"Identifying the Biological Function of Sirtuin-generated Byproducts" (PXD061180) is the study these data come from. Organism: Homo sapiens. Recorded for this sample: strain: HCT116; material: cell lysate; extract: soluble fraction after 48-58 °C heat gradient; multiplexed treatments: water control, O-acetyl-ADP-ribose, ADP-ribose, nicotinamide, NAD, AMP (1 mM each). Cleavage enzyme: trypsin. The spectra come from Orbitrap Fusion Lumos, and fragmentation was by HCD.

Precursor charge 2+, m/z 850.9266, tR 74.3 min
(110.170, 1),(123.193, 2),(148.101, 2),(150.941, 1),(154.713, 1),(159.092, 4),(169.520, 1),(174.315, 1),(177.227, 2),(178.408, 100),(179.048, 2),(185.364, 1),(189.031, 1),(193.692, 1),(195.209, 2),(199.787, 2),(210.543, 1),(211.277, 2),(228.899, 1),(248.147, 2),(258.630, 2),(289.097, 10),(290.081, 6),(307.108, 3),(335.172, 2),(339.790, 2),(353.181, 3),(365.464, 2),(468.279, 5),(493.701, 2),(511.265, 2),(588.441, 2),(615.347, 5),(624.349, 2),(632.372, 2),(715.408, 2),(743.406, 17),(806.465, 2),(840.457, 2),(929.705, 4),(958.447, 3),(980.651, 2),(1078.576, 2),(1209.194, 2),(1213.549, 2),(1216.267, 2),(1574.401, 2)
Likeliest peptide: [TMTpro]-YFQPPGTWIQC[Carbamidomethyl] - 0.99
Modifications: a TMTpro tag on the N-terminus and carbamidomethylation on C11 | Formula: C74[13C]7H114N16[15N]2O20S | Calculated monoisotopic mass: 1699.8353 Da | Error: +2.0 ppm | Explained intensity: 28% | Bond coverage: 6 of 10 | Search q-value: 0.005 | Organism: Homo sapiens | Observed mass: 1699.839 Da | Specificity: one end was not made by the enzyme
Fragment annotation:
* 743.406 = b(3)
* 289.097 = y(2)-H2O
* 290.081 = y(2)-NH3
* 615.347 = b(2)
* 468.279 = b(1)
* 159.092 = immonium W
* 307.108 = y(2)
* 353.181 = internal-PPGT
* 958.447 = y(8)
* 715.408 = a(3)
* 179.048 = y(1)
* 840.457 = b(4)